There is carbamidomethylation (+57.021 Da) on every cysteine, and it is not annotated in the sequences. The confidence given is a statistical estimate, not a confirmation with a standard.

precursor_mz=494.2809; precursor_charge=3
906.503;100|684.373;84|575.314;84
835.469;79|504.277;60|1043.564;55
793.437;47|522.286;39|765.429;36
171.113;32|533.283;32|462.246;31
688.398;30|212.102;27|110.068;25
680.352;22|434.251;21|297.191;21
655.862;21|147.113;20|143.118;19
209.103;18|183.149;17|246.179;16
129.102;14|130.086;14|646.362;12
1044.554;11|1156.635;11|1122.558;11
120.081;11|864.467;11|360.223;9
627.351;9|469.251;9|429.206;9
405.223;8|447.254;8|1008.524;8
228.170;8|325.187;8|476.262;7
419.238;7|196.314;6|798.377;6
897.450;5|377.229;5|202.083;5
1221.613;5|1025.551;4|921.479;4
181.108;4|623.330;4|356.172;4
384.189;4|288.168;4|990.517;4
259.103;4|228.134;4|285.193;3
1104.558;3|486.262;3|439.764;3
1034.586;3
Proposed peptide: LGGPIHAFIAGSNVK - near certain
Modifications: none | Formula: C68H109N19O18 | Calculated monoisotopic mass: 1479.8198 Da | Precursor error: +0.7 ppm | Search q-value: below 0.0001 | Observed mass: 1479.821 Da
Matched peaks:
| m/z | ion |
|---|---|
| 684.373 | y14^2+ |
| 575.314 | y6 |
| 835.469 | y8 |
| 504.277 | y5 |
| 1043.564 | y10 |
| 793.437 | b8 |
| 522.286 | y10^2+ |
| 171.113 | b2 |
| 688.398 | y7 |
| 212.102 | int(GGP) |
| 297.191 | a4 |
| 655.862 | y13^2+ |
| 147.113 | y1 |
| 143.118 | a2 |
| 209.103 | int(HA) |
| 246.179 | y2 |
| 129.102 | y1-18 |
| 130.086 | y1-17 |
| 646.362 | b7 |
| 1156.635 | y11 |
| 120.081 | Imm-F |
| 360.223 | y3 |
| 627.351 | y12^2+ |
| 405.223 | int(GPIH) |
| 447.254 | y4 |
| 228.170 | y2-18 |
| 325.187 | b4 |
| 419.238 | int(PIHA) |
| 202.083 | int(SN) |
| 1025.551 | y10-18 |
| 181.108 | int(HA-28) |
| 356.172 | int(HAF) |
| 288.168 | b6^2+ |
| 259.103 | int(GSN) |
| 228.134 | b3 |
| 486.262 | y5-18 |
| 1034.586 | b11 |

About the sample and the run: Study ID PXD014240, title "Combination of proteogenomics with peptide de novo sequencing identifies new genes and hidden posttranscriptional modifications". Sample species: Sordaria macrospora. Recorded for this sample: strain: R19027 (wild type); genotype: wild type; genome: PRJNA391581; material: mycelium; time: 7 days; medium: BMM liquid medium; method: trypsin digestion, pH 8. Digestion of the proteins employed trypsin.